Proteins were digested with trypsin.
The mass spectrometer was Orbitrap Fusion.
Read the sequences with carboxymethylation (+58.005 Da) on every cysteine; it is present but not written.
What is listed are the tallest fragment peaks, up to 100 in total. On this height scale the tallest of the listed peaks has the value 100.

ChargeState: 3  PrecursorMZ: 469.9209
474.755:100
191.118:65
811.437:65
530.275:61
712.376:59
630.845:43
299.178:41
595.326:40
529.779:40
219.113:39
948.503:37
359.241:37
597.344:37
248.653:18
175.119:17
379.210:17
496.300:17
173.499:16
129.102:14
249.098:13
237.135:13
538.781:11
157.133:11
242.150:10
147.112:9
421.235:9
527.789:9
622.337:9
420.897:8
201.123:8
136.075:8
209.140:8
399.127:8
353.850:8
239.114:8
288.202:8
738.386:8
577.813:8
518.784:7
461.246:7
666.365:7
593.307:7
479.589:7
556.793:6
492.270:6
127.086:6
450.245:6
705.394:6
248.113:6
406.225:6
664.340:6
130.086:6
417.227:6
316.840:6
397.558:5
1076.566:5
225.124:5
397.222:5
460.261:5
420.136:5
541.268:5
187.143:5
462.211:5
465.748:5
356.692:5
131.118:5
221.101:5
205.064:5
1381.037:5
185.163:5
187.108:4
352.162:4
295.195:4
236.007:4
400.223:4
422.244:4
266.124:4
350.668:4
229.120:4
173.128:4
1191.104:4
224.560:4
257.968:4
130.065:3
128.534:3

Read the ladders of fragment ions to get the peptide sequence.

The precursor ion at m/z 469.9209 carries charge 3+, so its neutral mass is 1406.741 Da.

Take water plus a proton (19.018) as the start and read the y series from the C-terminus:
y1 175.119: +156.101 = R
y2 288.202: +113.083 = L/I
y3 359.241: +71.039 = A
y4 496.300: +137.059 = H
y5 597.344: +101.044 = T
y6 712.376: +115.032 = D
y7 811.437: +99.061 = V
y8 948.503: +137.066 = H
y9 1076.566: +128.063 = Q
Remainder from the last y ion to MH+: 331.18 = an unassigned stretch

b series, read from the N-terminus, starting from a proton (1.007):
b2 219.113: +218.106 = a mass that would fit A + F
b4 460.261: +241.148 = a mass that would fit L/I + Q

The complement of y 1076.566 lies 113.08 from b 219.113: L/I

The steps fix [gap 218.106]LQHVDTHALR, where a mass stands for residues that they leave open. Each L may be isoleucine.

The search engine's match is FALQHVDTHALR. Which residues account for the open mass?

218.106 Da is FA, whose residues add up to 218.106.
The whole peptide comes to 1406.742 Da, against 1406.741 measured.

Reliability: confident, 99%
Ions assigned: y(1) = 175.119; a(2) = 191.118; int HV-28 = 209.140; b(2) = 219.113; int HV = 237.135; int TH = 239.114; int LQ = 242.150; y(4)(2+) = 248.653; int QH = 266.124; y(2) = 288.202; y(5)(2+) = 299.178; int HVD = 352.162; y(6)(2+) = 356.692; y(3) = 359.241; int LQH = 379.210; y(7)-18(2+) = 397.222; y(7)(2+) = 406.225; y(11)(3+) = 420.897; y(11)(3+) M+1 = 421.235; int ALQH = 450.245; b(4) = 460.261; y(8)-18(2+) = 465.748; y(8)(2+) = 474.755; y(4) = 496.300; y(9)-18(2+) = 529.779; y(9)-17(2+) = 530.275; y(9)(2+) = 538.781; y(10)(2+) = 595.326; y(5) = 597.344; y(11)-17(2+) = 622.337; y(11)(2+) = 630.845; y(6) = 712.376; y(7) = 811.437; y(8) = 948.503; y(9) = 1076.566